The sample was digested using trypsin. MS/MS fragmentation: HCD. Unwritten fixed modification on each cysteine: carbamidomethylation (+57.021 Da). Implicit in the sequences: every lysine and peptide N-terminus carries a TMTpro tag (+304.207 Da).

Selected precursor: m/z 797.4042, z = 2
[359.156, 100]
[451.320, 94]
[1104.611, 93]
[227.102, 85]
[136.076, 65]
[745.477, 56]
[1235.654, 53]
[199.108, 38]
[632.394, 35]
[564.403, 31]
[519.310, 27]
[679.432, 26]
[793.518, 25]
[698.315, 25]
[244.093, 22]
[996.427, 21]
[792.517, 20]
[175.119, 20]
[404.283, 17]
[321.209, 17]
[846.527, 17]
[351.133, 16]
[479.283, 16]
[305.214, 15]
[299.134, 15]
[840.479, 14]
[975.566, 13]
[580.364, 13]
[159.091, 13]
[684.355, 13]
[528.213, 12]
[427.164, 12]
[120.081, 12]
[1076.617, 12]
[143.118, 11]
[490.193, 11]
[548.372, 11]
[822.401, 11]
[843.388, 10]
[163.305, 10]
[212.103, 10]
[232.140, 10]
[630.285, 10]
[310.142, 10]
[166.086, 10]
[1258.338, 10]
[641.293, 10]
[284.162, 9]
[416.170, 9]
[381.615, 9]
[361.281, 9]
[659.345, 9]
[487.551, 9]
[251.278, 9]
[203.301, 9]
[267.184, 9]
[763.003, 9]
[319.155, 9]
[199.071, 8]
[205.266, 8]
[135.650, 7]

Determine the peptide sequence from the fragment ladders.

Neutral mass 1592.794 Da (precursor m/z 797.4042, 2+).

For the b series, read from the N-terminus and start from a proton (1.007):
b1 404.283: +403.276 = V with the terminal +304.21
b2 519.310: +115.027 = D
b3 632.394: +113.084 = L/I
b4 745.477: +113.083 = L/I
b5 846.527: +101.050 = T
b6 975.566: +129.039 = E
b7 1104.611: +129.045 = E
b8 1235.654: +131.043 = M
The gap from the last b ion to the whole peptide (MH+, less water) is 340.14, which corresponds to an unresolved gap

That gives VDLLTEEM[340.14]; these steps do not settle the rest. Leu and Ile weigh the same, so both are written L.

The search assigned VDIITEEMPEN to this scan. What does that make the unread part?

Gap 340.14 -> PEN (340.138)
Calculated mass 1592.793 Da; observed 1592.794 Da.

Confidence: very strong
What each peak is:
| m/z | ion |
|---|---|
| 359.16 | y3 +PEN |
| 490.19 | y4 +M |
| 404.28 | b1 +V |
| 519.31 | b2 +D |
| 632.39 | b3 +I |
| 745.48 | b4 +I |
| 846.53 | b5 +T |
| 975.57 | b6 +E |
| 1104.61 | b7 +E |
| 1235.65 | b8 +M |
| 244.09 | y2-H2O |
| 1076.62 | a7 |
| 305.21 | tag ion |